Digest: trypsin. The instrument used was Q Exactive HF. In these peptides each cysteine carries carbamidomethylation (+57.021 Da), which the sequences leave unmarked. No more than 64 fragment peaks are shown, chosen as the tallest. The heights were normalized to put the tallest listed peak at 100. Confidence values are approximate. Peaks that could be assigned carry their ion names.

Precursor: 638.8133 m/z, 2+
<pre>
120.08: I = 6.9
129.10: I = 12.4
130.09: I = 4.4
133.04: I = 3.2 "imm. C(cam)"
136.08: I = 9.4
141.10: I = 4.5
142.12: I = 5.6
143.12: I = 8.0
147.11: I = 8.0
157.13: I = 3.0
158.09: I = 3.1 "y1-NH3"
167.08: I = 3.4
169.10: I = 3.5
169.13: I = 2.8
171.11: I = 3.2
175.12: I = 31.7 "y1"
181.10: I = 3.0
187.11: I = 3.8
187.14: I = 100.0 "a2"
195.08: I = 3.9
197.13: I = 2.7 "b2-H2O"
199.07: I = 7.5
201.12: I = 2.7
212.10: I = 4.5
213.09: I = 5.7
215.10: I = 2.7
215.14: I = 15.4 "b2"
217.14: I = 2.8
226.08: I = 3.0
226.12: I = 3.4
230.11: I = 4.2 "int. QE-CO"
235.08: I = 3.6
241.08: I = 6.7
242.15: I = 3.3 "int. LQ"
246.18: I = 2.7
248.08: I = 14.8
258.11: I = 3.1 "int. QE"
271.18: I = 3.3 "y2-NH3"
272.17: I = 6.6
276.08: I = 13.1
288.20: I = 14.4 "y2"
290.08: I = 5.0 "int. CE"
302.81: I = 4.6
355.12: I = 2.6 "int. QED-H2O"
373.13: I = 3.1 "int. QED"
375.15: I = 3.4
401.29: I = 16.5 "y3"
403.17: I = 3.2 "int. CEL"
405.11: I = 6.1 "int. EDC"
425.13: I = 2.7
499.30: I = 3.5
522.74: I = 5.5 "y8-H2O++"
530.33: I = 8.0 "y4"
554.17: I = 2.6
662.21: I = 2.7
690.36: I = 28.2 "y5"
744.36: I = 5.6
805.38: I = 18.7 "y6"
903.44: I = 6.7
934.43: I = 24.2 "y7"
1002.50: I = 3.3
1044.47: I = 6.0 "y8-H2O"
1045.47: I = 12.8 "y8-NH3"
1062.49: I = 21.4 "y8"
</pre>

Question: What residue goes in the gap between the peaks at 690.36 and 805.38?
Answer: The spacing of 115.02 matches aspartate (D), whose residue mass is 115.03.

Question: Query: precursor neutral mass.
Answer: The expression (m/z − 1.00728) × 2 evaluates to 1275.612 Da.

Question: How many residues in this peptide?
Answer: Residue count: 10.

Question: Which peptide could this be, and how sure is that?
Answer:
* TLQEDCELLR [99%]